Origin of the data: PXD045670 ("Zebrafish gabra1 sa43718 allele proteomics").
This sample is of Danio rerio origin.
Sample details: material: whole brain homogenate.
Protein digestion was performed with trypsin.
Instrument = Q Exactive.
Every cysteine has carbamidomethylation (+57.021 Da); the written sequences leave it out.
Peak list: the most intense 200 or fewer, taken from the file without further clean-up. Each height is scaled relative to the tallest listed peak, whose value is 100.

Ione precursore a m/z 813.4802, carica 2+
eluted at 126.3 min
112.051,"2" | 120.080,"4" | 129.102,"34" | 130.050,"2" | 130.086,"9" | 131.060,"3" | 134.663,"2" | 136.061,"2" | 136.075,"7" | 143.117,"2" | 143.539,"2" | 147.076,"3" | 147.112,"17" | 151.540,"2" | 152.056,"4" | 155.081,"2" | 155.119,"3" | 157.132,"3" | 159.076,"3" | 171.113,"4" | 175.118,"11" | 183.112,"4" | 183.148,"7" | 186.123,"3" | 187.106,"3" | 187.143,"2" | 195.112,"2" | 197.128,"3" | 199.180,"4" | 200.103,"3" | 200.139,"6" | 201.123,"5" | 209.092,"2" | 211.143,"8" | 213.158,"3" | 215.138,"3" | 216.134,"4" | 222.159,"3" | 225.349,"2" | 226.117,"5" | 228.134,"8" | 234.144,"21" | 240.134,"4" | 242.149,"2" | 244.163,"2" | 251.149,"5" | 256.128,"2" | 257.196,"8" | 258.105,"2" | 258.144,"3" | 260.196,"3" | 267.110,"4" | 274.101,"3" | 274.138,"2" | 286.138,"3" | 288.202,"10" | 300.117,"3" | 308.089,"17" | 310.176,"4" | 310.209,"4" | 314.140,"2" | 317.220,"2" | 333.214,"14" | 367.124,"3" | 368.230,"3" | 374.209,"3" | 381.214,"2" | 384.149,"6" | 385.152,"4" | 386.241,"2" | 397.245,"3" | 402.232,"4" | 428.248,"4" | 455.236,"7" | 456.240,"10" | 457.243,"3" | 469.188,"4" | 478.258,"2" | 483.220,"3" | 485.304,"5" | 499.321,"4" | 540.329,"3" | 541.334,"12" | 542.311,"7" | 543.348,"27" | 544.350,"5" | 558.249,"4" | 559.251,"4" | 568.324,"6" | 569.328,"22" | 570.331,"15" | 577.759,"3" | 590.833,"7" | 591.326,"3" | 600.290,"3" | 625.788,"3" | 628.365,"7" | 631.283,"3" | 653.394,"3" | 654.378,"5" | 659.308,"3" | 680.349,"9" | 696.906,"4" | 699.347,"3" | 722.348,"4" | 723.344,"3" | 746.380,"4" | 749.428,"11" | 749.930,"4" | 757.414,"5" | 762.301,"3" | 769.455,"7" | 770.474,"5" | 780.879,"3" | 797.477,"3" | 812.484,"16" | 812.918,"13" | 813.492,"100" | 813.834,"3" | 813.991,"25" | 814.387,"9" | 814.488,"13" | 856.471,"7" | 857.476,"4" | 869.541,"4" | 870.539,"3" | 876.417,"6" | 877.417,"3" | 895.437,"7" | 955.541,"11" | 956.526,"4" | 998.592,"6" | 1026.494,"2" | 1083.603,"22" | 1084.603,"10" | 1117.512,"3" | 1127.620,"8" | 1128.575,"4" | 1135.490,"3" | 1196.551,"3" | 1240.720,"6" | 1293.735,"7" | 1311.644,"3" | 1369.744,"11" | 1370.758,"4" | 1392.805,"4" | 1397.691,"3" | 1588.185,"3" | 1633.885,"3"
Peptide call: KKELEEVVQPIVSK
Probability correct: 99%
PTMs: none; Molecular formula: C73H128N18O23; Bonds covered: 13 of 13; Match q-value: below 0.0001; Protein's organism: Danio rerio; Measured neutral mass: 1624.946 Da
What each peak is:
mz,ion
129.102,y1-H2O
130.086,y1-NH3
147.112,y1
216.134,y2-H2O
234.144,y2
257.196,b2
310.209,int. PIV
333.214,y3
368.230,b3-H2O
386.241,b3
397.245,int. PIVS
456.240,int. EVVQ
457.243,int. EVVQ 13C
499.321,b4
542.311,b9++
543.348,y5
544.350,y5 13C
590.833,b10++
628.365,b5
653.394,y6-H2O
654.378,y6-NH3
696.906,b12++
749.428,y13++
749.930,y13++ 13C
757.414,b6
770.474,y7
856.471,b7
857.476,b7 13C
869.541,y8
870.539,y8 13C
955.541,b8
998.592,y9
1083.603,b9
1084.603,b9 13C
1127.620,y10
1240.720,y11
1293.735,b11
1369.744,y12
1370.758,y12 13C
1392.805,b12